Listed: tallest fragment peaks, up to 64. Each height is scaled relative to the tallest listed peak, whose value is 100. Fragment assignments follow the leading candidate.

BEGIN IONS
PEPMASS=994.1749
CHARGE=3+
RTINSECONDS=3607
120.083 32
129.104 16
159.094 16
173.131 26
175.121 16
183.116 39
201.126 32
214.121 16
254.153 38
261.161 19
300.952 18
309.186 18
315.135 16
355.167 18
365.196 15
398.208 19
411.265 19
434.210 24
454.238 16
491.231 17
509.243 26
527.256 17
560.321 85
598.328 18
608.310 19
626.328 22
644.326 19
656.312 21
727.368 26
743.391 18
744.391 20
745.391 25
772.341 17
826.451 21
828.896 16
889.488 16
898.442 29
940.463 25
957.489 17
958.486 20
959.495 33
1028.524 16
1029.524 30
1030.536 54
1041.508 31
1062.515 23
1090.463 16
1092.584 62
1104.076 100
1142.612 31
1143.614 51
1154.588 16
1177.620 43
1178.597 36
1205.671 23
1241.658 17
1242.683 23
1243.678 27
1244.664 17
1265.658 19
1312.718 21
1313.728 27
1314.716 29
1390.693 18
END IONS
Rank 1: no confident match

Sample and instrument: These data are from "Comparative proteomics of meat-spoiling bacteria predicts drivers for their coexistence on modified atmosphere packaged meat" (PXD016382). Proteolysis was carried out with trypsin. For these measurements the instrument was Q Exactive HF-X and fragmentation was done by HCD.